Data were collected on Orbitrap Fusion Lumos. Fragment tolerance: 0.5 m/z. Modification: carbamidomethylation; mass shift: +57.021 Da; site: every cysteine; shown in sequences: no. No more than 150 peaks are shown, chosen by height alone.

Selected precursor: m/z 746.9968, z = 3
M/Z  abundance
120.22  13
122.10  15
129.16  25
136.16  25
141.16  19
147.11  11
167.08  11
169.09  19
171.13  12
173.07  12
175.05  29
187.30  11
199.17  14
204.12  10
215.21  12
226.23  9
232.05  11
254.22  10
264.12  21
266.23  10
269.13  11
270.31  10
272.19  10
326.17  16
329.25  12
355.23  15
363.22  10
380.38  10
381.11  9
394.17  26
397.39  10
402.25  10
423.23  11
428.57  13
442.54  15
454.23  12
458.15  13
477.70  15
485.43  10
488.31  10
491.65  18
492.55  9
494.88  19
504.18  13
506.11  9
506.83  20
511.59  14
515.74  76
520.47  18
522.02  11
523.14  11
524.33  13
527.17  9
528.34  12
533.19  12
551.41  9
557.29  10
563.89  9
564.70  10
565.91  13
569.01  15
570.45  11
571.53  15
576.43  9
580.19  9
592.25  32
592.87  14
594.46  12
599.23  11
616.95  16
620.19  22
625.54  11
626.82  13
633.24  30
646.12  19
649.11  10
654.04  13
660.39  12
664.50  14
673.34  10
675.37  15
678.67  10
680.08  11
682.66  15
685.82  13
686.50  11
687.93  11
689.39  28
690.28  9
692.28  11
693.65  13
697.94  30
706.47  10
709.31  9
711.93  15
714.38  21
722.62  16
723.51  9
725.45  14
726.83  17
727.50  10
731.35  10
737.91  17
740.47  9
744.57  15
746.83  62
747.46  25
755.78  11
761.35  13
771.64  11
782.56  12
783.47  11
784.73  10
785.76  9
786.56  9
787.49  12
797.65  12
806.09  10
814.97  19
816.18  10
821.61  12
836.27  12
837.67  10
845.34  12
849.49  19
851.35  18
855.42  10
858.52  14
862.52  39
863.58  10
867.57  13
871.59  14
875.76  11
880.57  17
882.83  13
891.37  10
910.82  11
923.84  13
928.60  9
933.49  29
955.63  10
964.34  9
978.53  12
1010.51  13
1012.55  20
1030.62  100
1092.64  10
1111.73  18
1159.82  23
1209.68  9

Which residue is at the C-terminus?
Arginine, written R.

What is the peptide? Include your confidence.
CAPPS[Phospho]PPPPVEPATQEEAER - secure, 99%

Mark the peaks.
y1+ = 175.05, a2+ = 204.12, b2+ = 232.05, b3+ = 329.25, y4+ = 504.18, y9++ = 515.74, b6-H3PO4+ = 592.25, y5+ = 633.24, b12++ = 654.04, y12++ = 678.67, b7-H3PO4+ or b13++ = 689.39, y6+ = 761.35, b7+ = 787.49, y7+ = 862.52, y7+ isotope = 863.58, y8+ = 933.49, y9+ = 1030.62, b11+ = 1209.68